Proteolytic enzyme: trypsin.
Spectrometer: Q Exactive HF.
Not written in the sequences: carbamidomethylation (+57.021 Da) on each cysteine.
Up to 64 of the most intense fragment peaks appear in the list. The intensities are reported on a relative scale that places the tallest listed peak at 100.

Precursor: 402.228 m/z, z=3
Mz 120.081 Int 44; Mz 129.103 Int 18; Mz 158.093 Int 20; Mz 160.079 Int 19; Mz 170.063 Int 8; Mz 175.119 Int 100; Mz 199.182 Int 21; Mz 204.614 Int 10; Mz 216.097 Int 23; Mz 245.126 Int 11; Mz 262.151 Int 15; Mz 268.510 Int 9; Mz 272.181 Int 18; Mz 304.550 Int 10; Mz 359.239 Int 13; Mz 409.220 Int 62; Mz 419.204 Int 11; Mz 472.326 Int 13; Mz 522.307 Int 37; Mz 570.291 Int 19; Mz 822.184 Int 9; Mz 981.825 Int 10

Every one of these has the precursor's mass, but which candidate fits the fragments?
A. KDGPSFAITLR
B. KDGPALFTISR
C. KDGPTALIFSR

Candidate C. Matches among the b and y ions: 1 for A, 2 for B and 5 for C.

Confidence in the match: 99%
Annotation:
y1: 175.12
y2: 262.15
y3: 409.22
y4: 522.31
b6: 570.29
y1-NH3: 158.09
y2-NH3: 245.13
F immonium: 120.08